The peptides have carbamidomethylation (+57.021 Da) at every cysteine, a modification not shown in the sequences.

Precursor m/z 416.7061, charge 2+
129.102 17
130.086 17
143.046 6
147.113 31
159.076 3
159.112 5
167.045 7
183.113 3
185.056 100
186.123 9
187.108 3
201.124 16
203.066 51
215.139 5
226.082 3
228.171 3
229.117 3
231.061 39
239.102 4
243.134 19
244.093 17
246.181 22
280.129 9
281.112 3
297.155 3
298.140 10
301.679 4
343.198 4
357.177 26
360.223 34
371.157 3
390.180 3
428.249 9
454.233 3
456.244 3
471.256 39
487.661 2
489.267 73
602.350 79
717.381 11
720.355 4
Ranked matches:
1. DDLENVK [0.99]
Mods: none
Calculated mass: 831.3974 Da
Precursor error: +0.3 ppm
Share of listed intensity explained: 73%
Bond coverage: 6 of 6
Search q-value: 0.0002
Neutral mass: 831.398 Da
Order taken from the database: none
Explained peaks: 129.102: y1-H2O; 130.086: y1-NH3; 147.113: y1; 201.124: internal DL-CO; 203.066: a2; 215.139: internal LE-CO; 226.082: internal EN-H2O; 228.171: y2-H2O; 229.117: internal DL; 231.061: b2; 243.134: internal LE; 244.093: internal EN; 246.181: y2; 301.679: y5++; 343.198: y3-NH3; 357.177: internal LEN; 360.223: y3; 456.244: internal LENV; 471.256: y4-H2O; 489.267: y4; 602.350: y5; 717.381: y6

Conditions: Sample organism: Canis lupus familiaris. Serum-free media cleared by stepwise centrifugation and 0.22 µm filtration; sEVs pelleted by ultracentrifugation (P100); TCA precipitation; DTT/iodoacetic acid; trypsin; SCX and C18 tip cleanup; EASY-nLC 1200 with Q Exactive Plus, data-dependent MS/MS. Recorded for this sample: strain: MDCK; material: small extracellular vesicles (100,000 g pellet) from conditioned medium; medium: culture medium without fetal bovine serum. Enzymatic digestion was performed using trypsin.